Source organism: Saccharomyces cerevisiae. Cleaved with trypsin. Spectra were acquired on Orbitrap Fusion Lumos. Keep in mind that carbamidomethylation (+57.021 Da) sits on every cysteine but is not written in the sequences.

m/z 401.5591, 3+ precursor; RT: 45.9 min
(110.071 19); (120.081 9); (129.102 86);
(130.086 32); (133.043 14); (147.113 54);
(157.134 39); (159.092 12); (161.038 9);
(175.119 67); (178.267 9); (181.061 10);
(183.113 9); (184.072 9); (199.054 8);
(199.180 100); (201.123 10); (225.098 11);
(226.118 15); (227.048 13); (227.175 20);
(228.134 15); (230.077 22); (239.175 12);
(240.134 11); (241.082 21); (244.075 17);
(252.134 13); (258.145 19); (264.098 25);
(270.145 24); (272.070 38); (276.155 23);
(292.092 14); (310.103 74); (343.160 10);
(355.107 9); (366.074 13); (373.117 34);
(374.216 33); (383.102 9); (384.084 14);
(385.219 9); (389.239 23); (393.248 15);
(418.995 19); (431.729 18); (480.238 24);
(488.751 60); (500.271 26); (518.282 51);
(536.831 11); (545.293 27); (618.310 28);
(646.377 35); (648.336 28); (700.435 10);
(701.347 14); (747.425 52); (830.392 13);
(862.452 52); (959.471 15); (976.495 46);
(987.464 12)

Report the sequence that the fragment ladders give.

The precursor ion at m/z 401.5591 carries charge 3+, so its neutral mass is 1201.655 Da.

Reading the y ions from the C-terminus, with water plus a proton (19.018) as the start:
y1 147.113: +128.095 = K
y2 276.155: +129.042 = E
y3 389.239: +113.084 = L/I
y4 518.282: +129.043 = E
y5 646.377: +128.095 = K
y6 747.425: +101.048 = T
y7 862.452: +115.027 = D
y8 976.495: +114.043 = N
Beyond the last y ion, up to the whole peptide (MH+): 226.17 = maybe L/I + L/I

Together the steps give [226.17 Da]NDTKELEK, with each open stretch written as its mass. Each L may be isoleucine.

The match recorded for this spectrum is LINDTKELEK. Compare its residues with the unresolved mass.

226.17 = LI (calculated 226.168)
Total: 1201.655 Da calculated, 1201.655 Da from the precursor.

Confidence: firm, 99%
Interpreted peaks: y_1 at 147.113; y_2 at 276.155; y_3 at 389.239; y_4 at 518.282; y_5 at 646.377; y_6 at 747.425; y_6^2 at 374.216; y_7 at 862.452; y_7^2 at 431.729; y_8 at 976.495; y_8^2 at 488.751; y_9^2 at 545.293; b_2 at 227.175; y_1-H2O at 129.102; y_1-NH3 at 130.086; y_2-H2O at 258.145; y_4-H2O at 500.271; y_8-NH3 at 959.471; y_8-NH3^2 at 480.238; a_2 at 199.180; IN internal at 228.134; ND internal at 230.077; IND internal at 343.160